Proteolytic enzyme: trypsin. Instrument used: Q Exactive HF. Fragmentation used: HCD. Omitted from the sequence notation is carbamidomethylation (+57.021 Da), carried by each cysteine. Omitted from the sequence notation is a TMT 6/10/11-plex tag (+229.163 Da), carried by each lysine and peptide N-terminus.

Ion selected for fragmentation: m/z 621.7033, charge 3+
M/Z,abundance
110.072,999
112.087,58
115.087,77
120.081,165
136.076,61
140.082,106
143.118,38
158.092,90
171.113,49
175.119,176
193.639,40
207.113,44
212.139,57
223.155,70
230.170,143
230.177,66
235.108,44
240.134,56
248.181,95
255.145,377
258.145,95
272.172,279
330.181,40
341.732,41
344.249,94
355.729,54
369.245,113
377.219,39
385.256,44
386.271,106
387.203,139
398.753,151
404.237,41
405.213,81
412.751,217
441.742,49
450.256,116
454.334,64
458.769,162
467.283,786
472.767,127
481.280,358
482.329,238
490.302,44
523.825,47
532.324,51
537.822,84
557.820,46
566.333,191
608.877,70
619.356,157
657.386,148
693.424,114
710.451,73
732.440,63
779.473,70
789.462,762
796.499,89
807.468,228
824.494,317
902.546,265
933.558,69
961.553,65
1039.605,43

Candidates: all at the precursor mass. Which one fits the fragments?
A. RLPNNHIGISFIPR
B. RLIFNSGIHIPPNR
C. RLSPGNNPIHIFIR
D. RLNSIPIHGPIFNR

Option A: RLPNNHIGISFIPR.

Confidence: 99%
Explained peaks: 110.072: Imm-H | 789.462: y7 | 255.145: y2-NH3 | 481.280: b6 2+ | 824.494: b5 | 272.172: y2 | 902.546: y8 | 482.329: b2-NH3 | 807.468: b5-NH3 | 412.751: b5 2+ | 566.333: b8 2+ | 175.119: y1 | 120.081: Imm-F | 619.356: y5 | 657.386: b10-H2O 2+ | 230.170: cleaved tag | 472.767: b6-NH3 2+ | 693.424: b4-NH3 | 386.271: b1 | 258.145: internal GIS | 158.092: y1-NH3 | 796.499: a5 | 537.822: b7 2+ | 405.213: internal GISF | 710.451: b4 | 933.558: a6 | 961.553: b6 | 732.440: y6 | 112.087: Imm-R-NH3 | 240.134: internal GIS-H2O | 355.729: b4 2+ | 532.324: y4 | 171.113: internal IG | 557.820: b8-NH3 2+ | 207.113: internal SF-CO | 235.108: internal SF | 385.256: y3 | 1039.605: y9 | 404.237: b5-NH3 2+ | 193.639: b1 2+ | 143.118: internal IG-CO